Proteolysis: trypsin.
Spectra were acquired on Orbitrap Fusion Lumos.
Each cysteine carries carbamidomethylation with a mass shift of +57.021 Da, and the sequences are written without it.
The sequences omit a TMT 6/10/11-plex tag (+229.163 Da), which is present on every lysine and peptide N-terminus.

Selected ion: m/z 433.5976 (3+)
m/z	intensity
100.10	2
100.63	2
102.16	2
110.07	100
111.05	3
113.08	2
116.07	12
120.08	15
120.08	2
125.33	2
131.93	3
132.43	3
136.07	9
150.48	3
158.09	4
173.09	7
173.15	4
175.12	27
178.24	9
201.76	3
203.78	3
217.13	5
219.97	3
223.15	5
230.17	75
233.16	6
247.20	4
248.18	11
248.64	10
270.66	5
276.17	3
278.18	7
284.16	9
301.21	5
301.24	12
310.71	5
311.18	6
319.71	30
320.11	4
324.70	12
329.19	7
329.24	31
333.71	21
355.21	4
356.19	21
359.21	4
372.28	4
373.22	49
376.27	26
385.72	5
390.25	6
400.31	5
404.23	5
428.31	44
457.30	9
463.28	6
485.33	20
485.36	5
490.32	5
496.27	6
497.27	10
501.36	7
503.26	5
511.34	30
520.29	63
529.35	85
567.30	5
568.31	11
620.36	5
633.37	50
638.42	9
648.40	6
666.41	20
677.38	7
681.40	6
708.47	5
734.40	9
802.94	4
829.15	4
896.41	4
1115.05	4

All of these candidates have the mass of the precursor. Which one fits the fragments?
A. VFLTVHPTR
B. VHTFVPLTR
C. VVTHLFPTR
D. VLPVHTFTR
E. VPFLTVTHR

Chosen: C (VVTHLFPTR). Matched b and y ion counts: 4 for A, 3 for B, 12 for C, 3 for D and 2 for E.

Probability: 0.99
Peak assignments: y1 = 175.12, y2 = 276.17, y3 = 373.22, y4 = 520.29, y5 = 633.37, y6^2 = 385.72, b1 = 329.24, b2 = 428.31, b3 = 529.35, b4 = 666.41, b4^2 = 333.71, b5^2 = 390.25, y1-NH3 = 158.09, y3-H2O = 355.21, y3-NH3 = 356.19, y4-NH3 = 503.26, b3-H2O = 511.34, b4-H2O = 648.40, b4-H2O^2 = 324.70, a1 = 301.24, a2 = 400.31, a3 = 501.36, a4 = 638.42, imm H = 110.07, imm F = 120.08, whole tag = 230.17